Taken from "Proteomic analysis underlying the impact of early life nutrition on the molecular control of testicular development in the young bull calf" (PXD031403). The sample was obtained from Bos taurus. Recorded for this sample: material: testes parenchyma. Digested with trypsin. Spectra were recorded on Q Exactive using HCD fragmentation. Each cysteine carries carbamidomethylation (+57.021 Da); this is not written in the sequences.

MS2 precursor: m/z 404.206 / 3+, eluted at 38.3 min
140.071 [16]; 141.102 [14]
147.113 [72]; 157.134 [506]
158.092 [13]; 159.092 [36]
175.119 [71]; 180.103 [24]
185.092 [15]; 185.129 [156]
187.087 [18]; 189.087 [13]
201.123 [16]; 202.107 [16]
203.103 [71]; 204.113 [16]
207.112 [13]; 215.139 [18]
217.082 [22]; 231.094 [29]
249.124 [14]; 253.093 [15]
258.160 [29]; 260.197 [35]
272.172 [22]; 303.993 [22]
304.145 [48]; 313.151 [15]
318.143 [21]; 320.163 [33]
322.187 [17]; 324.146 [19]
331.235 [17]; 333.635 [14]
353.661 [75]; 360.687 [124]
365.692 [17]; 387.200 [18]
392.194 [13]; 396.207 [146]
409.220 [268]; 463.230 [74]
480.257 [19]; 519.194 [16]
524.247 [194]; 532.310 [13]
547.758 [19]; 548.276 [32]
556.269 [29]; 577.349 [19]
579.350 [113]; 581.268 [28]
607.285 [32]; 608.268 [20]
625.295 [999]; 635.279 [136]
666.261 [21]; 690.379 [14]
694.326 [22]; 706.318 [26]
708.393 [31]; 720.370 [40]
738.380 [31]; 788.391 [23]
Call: VWHDEHFIK
Confidence: 90%
Molecular formula: C58H79N15O14
Calculated mass: 1209.5931 Da
Intensity explained: 9%
Bond coverage: 5 of 8
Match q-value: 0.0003
Explained peaks:
140.071 [16] = none; 141.102 [14] = none
147.113 [72] = y1; 157.134 [506] = none
158.092 [13] = none; 159.092 [36] = Imm-W
175.119 [71] = none; 180.103 [24] = none
185.092 [15] = none; 185.129 [156] = none
187.087 [18] = none; 189.087 [13] = none
201.123 [16] = none; 202.107 [16] = none
203.103 [71] = b3-H2O^2; 204.113 [16] = none
207.112 [13] = none; 215.139 [18] = none
217.082 [22] = none; 231.094 [29] = none
249.124 [14] = none; 253.093 [15] = none
258.160 [29] = a2; 260.197 [35] = y2
272.172 [22] = none; 303.993 [22] = none
304.145 [48] = none; 313.151 [15] = none
318.143 [21] = none; 320.163 [33] = none
322.187 [17] = none; 324.146 [19] = none
331.235 [17] = none; 333.635 [14] = none
353.661 [75] = none; 360.687 [124] = none
365.692 [17] = none; 387.200 [18] = none
392.194 [13] = none; 396.207 [146] = none
409.220 [268] = none; 463.230 [74] = y7^2
480.257 [19] = none; 519.194 [16] = none
524.247 [194] = none; 532.310 [13] = none
547.758 [19] = y8-NH3^2; 548.276 [32] = none
556.269 [29] = y8^2; 577.349 [19] = none
579.350 [113] = none; 581.268 [28] = none
607.285 [32] = none; 608.268 [20] = none
625.295 [999] = none; 635.279 [136] = none
666.261 [21] = none; 690.379 [14] = none
694.326 [22] = none; 706.318 [26] = none
708.393 [31] = none; 720.370 [40] = none
738.380 [31] = none; 788.391 [23] = y6